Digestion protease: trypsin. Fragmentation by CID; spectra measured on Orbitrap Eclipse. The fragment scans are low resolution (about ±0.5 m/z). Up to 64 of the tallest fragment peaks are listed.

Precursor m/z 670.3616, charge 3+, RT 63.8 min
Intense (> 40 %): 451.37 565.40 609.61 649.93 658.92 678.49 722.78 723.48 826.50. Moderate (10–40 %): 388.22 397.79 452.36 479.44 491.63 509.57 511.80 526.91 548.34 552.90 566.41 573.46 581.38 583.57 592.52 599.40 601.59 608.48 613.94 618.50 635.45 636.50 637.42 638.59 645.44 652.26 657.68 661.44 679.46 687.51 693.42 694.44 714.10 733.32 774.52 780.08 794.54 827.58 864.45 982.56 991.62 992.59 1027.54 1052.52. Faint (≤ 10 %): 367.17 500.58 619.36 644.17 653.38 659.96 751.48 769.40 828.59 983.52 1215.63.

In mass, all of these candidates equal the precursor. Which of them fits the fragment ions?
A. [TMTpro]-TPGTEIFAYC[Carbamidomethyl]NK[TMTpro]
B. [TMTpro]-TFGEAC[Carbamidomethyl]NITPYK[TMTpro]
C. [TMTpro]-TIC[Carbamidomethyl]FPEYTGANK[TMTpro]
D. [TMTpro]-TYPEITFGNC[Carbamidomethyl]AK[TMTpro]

Choice C, [TMTpro]-TIC[Carbamidomethyl]FPEYTGANK[TMTpro].

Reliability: 99%
Annotated peaks: 397.79 = y5++, 451.37 = y1, 452.36 = y1 isotope, 479.44 = y6++, 526.91 = b6++, 548.34 = y2-NH3, 565.40 = y2, 566.41 = y2 isotope, 592.52 = y8++, 599.40 = b7-H2O++, 608.48 = b7++, 636.50 = y3, 649.93 = b8-H2O++, 658.92 = b8++, 661.44 = b3-H2O, 678.49 = b9-H2O++, 687.51 = b9++, 693.42 = y4, 694.44 = y4 isotope, 722.78 = b10++, 780.08 = b11++, 794.54 = y5, 826.50 = b4, 827.58 = b4 isotope, 1052.52 = b6, 1215.63 = b7